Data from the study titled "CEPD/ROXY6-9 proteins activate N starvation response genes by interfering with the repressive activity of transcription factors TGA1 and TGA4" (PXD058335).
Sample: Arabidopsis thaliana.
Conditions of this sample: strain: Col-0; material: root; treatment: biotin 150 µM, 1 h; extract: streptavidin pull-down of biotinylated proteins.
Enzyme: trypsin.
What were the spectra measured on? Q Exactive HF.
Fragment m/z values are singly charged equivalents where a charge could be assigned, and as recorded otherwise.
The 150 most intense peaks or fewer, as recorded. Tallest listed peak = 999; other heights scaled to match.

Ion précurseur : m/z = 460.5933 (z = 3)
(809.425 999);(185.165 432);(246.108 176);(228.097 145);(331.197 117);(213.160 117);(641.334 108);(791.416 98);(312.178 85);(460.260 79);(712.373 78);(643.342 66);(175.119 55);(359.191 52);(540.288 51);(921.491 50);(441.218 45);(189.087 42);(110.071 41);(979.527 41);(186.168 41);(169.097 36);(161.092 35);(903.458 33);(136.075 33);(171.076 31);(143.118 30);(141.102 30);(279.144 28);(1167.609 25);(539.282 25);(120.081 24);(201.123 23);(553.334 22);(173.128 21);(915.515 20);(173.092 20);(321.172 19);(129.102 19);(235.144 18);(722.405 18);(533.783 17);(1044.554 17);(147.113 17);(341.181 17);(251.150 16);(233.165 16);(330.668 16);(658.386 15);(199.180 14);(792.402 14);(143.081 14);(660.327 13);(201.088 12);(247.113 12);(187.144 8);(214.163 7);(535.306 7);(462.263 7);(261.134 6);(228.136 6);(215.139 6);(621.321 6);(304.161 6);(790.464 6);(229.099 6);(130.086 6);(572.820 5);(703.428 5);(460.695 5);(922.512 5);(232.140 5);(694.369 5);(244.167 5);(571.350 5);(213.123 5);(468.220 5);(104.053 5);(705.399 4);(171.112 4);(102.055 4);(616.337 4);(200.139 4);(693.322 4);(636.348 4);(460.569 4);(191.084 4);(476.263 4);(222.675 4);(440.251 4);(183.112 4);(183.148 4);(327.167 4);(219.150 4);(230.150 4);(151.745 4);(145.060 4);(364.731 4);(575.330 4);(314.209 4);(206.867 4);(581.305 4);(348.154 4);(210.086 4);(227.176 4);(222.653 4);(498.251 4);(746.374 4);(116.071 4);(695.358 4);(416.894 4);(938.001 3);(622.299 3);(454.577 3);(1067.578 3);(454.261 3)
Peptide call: LVTSGLPATVEHR [99%]
Formula: C60H102N18O19
Error: +0.9 ppm
Share of listed intensity explained: 77%
Backbone bonds with an ion: 11 of 12
Precursor neutral mass: 1378.758 Da
Residues the ladder does not order: L1-V2
Peak annotations:
- E immonium, 102.055
- H immonium, 110.071
- internal PA-CO, 141.102
- internal GL-CO, 143.118
- internal SG, 145.060
- internal TS-CO, 161.092
- internal PA, 169.097
- internal TS-H2O, 171.076
- internal GL, 171.112
- internal AT, 173.092
- internal VT-CO, 173.128
- y1, 175.119
- internal VT-H2O, 183.112
- a2, 185.165
- a2 iso1, 186.168
- internal TS, 189.087
- internal VT, 201.123
- b2, 213.160
- b2 iso1, 214.163
- internal TSG-H2O, 228.097
- internal TSG-H2O iso1, 229.099
- internal TSG, 246.108
- internal TSG iso1, 247.113
- y2, 312.178
- b3, 314.209
- y5 2+, 321.172
- internal TSGL, 359.191
- b5-H2O, 440.251
- y3, 441.218
- internal PATVE, 498.251
- y10 2+, 533.783
- y4, 540.288
- b6-H2O, 553.334
- b6, 571.350
- y5, 641.334
- y6-H2O, 694.369
- y6, 712.373
- y7-H2O, 791.416
- y7-NH3, 792.402
- y7, 809.425
- y8, 922.512
- y9, 979.527
- y11, 1167.609